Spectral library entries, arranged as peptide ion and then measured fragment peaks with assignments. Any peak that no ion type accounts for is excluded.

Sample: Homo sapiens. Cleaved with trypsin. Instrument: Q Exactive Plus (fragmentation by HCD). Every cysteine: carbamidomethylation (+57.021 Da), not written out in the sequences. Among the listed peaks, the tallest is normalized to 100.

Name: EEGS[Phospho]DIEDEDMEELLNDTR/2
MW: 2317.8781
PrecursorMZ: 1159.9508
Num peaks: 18
175.119 25 y1
241.082 22 b2-H2O
259.091 9 b2
276.167 100 y2
298.104 14 b3-H2O
391.194 12 y3
505.236 41 y4
580.128 8 b5-H2O
613.246 17 b6-H3PO4
618.320 43 y5
731.404 31 y6
860.449 30 y7
989.491 21 y8
1120.533 23 y9
1235.560 21 y10
1364.595 16 y11
1479.625 23 y12
1608.666 25 y13
Probability correct: 99%

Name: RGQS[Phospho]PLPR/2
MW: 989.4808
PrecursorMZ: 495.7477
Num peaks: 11
112.087 11 R-NH3 immonium
157.108 4 y1-H2O
175.119 26 y1
255.146 14 y2-NH3
272.172 24 y2
342.185 3 b3
411.209 27 b4-H3PO4
446.759 100 precursor-H3PO4++
482.307 17 y4
621.344 11 b6-H3PO4
736.403 5 y7-H3PO4
Probability correct: 99%